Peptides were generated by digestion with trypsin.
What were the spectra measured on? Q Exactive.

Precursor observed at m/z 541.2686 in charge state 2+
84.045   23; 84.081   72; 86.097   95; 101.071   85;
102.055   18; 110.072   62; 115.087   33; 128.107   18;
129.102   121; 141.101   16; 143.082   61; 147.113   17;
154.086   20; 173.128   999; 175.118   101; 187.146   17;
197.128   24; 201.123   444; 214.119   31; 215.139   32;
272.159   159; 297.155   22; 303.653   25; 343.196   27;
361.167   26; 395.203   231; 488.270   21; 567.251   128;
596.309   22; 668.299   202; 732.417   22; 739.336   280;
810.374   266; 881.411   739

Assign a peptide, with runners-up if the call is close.
TVAAATGDGYR [99%]

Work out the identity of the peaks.
173.128  a2
881.411  y9
201.123  b2
739.336  y7
810.374  y8
395.203  y3
668.299  y6
272.159  b3
567.251  y5
175.118  y1
143.082  AA internal
115.087  AA-28 internal
214.119  AAA internal
343.196  b4
361.167  y7-18^2+

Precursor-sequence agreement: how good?
The theoretical value, m/z 541.2673, yields a relative error of +2.5 ppm.

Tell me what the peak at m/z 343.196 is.
That's b4 at m/z 343.196, in other words the first 4 residues (TVAA), charge 1+.

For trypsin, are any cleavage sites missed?
No missed sites.